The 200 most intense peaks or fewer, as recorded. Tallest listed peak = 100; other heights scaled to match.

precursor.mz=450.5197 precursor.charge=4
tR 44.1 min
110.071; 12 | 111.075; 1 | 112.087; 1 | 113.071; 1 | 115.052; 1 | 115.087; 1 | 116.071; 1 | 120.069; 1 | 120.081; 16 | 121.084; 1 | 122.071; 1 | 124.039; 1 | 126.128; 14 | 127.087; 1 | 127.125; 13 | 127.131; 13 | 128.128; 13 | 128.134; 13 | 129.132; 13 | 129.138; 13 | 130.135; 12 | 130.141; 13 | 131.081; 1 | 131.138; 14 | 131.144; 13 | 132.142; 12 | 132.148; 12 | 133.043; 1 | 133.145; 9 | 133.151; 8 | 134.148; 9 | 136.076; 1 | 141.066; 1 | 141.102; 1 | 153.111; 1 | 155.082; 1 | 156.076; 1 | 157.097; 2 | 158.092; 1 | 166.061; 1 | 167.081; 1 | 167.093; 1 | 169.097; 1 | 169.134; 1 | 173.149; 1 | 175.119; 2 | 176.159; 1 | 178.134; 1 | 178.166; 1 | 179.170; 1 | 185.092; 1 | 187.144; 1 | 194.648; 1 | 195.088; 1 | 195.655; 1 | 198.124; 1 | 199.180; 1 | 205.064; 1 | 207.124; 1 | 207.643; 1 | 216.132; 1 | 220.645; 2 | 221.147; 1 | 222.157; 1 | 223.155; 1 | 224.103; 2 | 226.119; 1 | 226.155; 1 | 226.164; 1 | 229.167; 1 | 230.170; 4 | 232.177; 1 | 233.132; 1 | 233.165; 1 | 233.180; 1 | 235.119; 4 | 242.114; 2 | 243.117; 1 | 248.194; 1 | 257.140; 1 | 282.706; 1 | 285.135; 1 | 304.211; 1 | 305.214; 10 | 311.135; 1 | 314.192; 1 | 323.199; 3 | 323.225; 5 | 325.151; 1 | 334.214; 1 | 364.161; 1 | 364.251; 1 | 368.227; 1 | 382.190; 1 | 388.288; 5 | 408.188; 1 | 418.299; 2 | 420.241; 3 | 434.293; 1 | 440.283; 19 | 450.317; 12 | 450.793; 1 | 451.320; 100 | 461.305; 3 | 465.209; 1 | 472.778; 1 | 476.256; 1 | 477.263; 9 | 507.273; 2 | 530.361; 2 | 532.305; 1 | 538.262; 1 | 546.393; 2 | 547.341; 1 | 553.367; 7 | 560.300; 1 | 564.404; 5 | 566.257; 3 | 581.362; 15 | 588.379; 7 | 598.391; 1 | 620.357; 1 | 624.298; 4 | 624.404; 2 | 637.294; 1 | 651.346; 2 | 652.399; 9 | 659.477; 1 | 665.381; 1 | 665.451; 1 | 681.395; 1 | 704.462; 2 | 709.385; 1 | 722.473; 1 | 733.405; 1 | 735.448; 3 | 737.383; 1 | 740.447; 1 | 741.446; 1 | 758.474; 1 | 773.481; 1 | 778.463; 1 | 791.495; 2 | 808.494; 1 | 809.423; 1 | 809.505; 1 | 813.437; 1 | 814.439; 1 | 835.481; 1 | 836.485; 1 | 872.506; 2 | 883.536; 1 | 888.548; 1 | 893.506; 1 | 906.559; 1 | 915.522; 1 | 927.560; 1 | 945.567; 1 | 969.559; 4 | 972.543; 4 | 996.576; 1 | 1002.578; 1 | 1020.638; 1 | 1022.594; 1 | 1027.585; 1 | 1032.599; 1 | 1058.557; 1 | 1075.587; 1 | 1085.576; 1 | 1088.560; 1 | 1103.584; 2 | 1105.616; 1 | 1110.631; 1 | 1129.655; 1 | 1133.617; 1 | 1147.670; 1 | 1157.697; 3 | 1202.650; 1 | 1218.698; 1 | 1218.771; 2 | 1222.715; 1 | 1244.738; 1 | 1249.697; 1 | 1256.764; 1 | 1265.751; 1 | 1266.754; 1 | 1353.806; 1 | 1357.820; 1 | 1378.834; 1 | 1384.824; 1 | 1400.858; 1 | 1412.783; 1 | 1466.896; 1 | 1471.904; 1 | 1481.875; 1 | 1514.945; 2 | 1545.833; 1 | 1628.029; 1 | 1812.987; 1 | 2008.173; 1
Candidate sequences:
* [+304.2071]-YLAPSGPSGTLK[+304.2071], 0.98
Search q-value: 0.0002
Source protein: Fascin (Fscn1, P85845)
Location: 230-241
Peak labels: 126.128 (tag reporter) | 127.125 (tag reporter) | 127.131 (tag reporter) | 128.128 (tag reporter) | 128.134 (tag reporter) | 129.132 (tag reporter) | 129.138 (tag reporter) | 130.135 (tag reporter) | 130.141 (tag reporter) | 131.138 (tag reporter) | 131.144 (tag reporter) | 132.142 (tag reporter) | 132.148 (tag reporter) | 133.145 (tag reporter) | 133.151 (tag reporter) | 134.148 (tag reporter) | 136.076 (Imm-Y) | 224.103 (internal PSG-H2O) | 226.164 (y1^2) | 242.114 (internal PSG) | 243.117 (internal PSG iso1) | 282.706 (y2^2) | 305.214 (intact tag) | 434.293 (y1-NH3) | 440.283 (a1) | 546.393 (y2-H2O) | 553.367 (a2) | 564.404 (y2) | 581.362 (b2) | 624.404 (a3) | 652.399 (b3) | 665.451 (y3) | 704.462 (y4-H2O) | 722.473 (y4) | 791.495 (y5-H2O) | 808.494 (a5) | 809.505 (y5) | 836.485 (b5) | 888.548 (y6-H2O) | 893.506 (b6) | 906.559 (y6) | 945.567 (y7-H2O) | 972.543 (b7-H2O) | 1032.599 (y8-H2O) | 1129.655 (y9-H2O) | 1147.670 (y9) | 1218.698 (y10)

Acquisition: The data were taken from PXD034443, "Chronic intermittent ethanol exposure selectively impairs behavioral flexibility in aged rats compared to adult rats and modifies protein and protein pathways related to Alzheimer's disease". The analysed material came from Rattus norvegicus. Sample conditions: material: hippocampus; time: young adult (8 weeks old at start); tmt mix: ethanol gavage and water gavage rats; fraction: 17. Peptides were produced with trypsin as the protease. Mass spectrometer used: Q Exactive HF.